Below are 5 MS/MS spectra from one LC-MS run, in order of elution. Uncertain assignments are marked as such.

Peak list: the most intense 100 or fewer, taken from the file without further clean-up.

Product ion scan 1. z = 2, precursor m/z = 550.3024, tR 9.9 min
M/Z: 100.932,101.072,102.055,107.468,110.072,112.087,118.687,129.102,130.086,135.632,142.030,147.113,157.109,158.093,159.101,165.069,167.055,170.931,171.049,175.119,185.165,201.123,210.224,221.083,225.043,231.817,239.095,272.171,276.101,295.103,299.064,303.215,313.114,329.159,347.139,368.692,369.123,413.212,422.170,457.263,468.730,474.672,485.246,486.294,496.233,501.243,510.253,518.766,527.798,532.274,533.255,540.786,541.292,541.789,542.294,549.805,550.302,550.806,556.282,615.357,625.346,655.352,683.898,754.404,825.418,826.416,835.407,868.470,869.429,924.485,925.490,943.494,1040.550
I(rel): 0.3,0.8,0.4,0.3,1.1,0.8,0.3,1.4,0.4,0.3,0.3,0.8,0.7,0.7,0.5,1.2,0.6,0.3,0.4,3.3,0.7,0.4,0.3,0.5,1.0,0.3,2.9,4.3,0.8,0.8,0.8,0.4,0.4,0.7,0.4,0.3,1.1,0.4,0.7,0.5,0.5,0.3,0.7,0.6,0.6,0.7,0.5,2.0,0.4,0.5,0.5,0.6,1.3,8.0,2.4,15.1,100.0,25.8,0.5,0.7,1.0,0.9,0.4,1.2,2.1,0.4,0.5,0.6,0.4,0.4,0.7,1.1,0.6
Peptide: no reliable match

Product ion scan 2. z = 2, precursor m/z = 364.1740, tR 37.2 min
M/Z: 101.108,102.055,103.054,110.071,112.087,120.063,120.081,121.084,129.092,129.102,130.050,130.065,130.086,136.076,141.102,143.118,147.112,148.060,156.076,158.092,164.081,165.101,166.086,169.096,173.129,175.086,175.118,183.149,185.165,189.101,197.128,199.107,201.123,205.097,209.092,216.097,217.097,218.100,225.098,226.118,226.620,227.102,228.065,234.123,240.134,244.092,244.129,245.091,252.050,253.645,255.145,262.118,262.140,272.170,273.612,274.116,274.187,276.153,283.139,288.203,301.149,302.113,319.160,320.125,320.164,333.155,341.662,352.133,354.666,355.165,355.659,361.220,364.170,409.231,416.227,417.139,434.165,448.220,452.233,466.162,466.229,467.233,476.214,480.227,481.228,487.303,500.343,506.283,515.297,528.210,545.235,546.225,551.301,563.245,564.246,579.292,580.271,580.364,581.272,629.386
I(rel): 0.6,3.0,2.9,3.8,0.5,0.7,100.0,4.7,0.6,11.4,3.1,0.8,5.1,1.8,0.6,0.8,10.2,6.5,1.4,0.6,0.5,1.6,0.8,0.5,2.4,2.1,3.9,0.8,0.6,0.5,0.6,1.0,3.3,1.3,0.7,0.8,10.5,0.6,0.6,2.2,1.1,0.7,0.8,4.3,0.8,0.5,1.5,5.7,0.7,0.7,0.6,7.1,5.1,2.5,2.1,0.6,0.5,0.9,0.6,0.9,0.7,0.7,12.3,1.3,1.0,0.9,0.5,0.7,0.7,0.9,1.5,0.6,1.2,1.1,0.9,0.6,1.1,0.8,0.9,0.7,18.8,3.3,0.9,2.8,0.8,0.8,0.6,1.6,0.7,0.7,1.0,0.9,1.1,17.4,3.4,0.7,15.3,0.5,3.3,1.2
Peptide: unknown

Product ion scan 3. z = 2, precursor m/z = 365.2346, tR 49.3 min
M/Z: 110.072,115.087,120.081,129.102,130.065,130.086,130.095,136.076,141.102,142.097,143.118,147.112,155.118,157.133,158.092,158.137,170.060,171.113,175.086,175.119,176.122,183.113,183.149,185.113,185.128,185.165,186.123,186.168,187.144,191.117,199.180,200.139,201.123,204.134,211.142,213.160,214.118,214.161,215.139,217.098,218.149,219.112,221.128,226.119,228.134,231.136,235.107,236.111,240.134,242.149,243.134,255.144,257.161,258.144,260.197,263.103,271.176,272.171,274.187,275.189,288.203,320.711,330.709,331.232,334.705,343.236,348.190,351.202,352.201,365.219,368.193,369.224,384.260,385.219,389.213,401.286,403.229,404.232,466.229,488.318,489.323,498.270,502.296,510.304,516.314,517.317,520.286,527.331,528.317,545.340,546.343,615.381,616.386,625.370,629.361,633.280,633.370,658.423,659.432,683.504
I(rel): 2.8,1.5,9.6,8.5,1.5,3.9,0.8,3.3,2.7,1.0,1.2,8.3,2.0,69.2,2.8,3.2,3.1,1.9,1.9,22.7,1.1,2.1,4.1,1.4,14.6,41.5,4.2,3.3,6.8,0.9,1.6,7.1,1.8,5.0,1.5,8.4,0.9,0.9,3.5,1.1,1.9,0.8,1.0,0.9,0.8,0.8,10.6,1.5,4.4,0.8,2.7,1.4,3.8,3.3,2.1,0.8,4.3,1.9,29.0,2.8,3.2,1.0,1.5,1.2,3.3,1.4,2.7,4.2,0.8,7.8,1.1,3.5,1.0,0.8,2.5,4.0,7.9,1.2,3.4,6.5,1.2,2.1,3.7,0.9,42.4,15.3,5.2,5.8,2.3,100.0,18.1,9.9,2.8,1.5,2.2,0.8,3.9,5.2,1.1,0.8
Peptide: ALGSLIR (95%)
Cleavages seen: 6 of 6
Annotation:
y1 +R: 175.119
y2 +I: 288.203
y3 +L: 401.286
y4 +S: 488.318
y5 +G: 545.340
y6 +L: 658.423
b2 +AL: 185.128
b3 +G: 242.149
y1-NH3: 158.092
y2-NH3: 271.176
y3-NH3: 384.260
y5-H2O: 527.331
y5-NH3: 528.317
y6-H2O(2+): 320.711
a2: 157.133
int LG-CO: 143.118
int LG: 171.113
int SL-H2O: 183.113
int SL: 201.123
int LGS-H2O: 240.134
int LGS: 258.144
a2+i: 158.137
y1+i: 176.122
y4+i: 489.323
y5+i: 546.343
y6+i: 659.432

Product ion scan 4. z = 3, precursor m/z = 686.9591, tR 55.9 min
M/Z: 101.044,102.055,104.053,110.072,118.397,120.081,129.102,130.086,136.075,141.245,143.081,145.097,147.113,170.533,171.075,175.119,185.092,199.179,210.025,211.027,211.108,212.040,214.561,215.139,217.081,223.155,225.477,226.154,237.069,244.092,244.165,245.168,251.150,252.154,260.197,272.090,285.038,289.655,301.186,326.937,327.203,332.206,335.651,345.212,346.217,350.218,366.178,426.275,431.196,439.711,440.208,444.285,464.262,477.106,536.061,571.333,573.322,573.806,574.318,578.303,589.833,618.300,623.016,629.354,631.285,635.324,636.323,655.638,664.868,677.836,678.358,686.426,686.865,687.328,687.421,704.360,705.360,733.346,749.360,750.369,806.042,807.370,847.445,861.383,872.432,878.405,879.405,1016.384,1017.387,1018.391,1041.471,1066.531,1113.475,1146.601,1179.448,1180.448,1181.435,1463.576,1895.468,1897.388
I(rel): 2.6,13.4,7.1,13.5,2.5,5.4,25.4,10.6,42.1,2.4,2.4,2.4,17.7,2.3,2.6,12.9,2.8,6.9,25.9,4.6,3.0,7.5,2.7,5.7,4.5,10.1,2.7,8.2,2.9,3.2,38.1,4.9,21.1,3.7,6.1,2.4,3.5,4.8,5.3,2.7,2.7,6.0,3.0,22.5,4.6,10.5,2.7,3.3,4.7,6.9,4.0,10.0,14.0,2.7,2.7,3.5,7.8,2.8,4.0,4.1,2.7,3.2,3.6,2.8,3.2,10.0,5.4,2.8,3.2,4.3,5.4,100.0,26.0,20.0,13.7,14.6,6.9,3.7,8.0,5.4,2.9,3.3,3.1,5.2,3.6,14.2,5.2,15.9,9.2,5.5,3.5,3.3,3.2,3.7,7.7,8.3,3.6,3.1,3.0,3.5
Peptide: unassigned

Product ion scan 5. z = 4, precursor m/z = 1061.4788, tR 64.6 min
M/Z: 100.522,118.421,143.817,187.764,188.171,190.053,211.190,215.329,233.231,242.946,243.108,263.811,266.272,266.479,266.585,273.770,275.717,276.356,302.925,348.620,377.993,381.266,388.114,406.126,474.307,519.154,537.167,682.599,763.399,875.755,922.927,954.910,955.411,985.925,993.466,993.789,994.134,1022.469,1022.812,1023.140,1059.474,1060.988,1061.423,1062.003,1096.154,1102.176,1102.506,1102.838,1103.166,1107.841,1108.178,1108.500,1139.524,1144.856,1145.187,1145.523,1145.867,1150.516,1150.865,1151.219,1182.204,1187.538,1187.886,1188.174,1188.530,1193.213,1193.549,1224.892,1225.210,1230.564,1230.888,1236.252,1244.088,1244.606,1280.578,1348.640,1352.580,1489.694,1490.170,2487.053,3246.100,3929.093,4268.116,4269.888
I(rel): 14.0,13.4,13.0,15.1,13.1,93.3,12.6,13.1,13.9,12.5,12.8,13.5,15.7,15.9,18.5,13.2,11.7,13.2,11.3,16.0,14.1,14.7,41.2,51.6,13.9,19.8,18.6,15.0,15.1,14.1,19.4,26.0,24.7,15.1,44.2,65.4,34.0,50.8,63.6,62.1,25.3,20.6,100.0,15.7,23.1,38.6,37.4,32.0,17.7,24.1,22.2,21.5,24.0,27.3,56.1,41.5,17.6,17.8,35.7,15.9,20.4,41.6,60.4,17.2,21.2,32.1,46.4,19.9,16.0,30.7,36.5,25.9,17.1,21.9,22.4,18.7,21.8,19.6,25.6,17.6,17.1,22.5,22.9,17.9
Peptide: no confident match

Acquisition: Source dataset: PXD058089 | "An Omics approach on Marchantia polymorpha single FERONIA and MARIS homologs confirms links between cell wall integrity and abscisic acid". The sample analysed here came from Marchantia polymorpha. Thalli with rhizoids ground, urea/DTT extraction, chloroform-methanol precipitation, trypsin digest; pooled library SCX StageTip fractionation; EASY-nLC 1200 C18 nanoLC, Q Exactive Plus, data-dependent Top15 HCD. Conditions of this sample: run type: fraction series; material: thallus with rhizoids; pooled conditions: Tak-1, Tak-2, Mpfer-1, Mpmri-1; extract: strong cation exchange fractionation; fraction: SCX fraction 8. Protein cleavage by trypsin. Instrument and fragmentation method: Q Exactive Plus, HCD.